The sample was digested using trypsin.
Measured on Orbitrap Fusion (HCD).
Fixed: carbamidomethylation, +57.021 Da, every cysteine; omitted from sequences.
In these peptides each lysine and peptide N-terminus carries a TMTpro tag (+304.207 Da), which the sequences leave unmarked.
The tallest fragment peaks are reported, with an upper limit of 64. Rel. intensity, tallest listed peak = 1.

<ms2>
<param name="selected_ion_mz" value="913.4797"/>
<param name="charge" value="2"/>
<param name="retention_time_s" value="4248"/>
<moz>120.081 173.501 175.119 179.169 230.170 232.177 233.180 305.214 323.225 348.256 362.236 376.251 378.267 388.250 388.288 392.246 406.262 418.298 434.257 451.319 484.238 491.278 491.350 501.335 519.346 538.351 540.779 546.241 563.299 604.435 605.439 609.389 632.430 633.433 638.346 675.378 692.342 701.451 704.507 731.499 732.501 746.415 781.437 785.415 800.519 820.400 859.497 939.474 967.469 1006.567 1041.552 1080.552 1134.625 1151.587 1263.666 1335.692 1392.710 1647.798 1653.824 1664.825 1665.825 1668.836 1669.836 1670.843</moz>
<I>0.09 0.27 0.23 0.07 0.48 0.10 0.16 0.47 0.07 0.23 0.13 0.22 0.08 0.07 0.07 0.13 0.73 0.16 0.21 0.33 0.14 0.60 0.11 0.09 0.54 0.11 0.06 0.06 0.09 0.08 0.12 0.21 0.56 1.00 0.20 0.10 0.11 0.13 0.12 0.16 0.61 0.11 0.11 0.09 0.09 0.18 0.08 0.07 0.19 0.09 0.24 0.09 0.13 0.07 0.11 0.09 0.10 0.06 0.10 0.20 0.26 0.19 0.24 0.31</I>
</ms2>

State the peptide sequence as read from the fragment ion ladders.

The precursor appears at m/z 913.4797 with charge 2+; its neutral mass is 1824.945 Da.

Here is the y series, read from the C-terminus and starting from water plus a proton (19.018):
y1 175.119: +156.101 = R
y 675.378: +500.259 = unidentified residues
y 746.415: +71.037 = A
y 859.497: +113.082 = L/I
y 1006.567: +147.070 = F
y 1134.625: +128.058 = Q
y 1263.666: +129.041 = E
y 1392.710: +129.044 = E
Delta mass, final y ion to intact peptide (MH+): 433.24 = E with the terminal +304.21

The b ladder begins at 1.007 (a proton) and is read from the N-terminus:
b1 434.257: +433.250 = E with the terminal +304.21
b2 563.299: +129.042 = E
b3 692.342: +129.043 = E
b4 820.400: +128.058 = Q
b5 967.469: +147.069 = F
b6 1080.552: +113.083 = L/I
b7 1151.587: +71.035 = A

These steps get as far as EEEQFLA<500.259>R, leaving the gaps open. Any L could be I.

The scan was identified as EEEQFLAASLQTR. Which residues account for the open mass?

500.259 = ASLQT (calculated 500.259)
The whole peptide comes to 1824.954 Da, against 1824.945 measured.

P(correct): 0.99
Peak identities: 120.081 = immonium F, 175.119 = y1, 305.214 = tag ion, 406.262 = a1, 434.257 = b1, 563.299 = b2, 675.378 = y6, 692.342 = b3, 746.415 = y7, 820.400 = b4, 859.497 = y8, 939.474 = a5, 967.469 = b5, 1006.567 = y9, 1080.552 = b6, 1134.625 = y10, 1151.587 = b7, 1263.666 = y11, 1392.710 = y12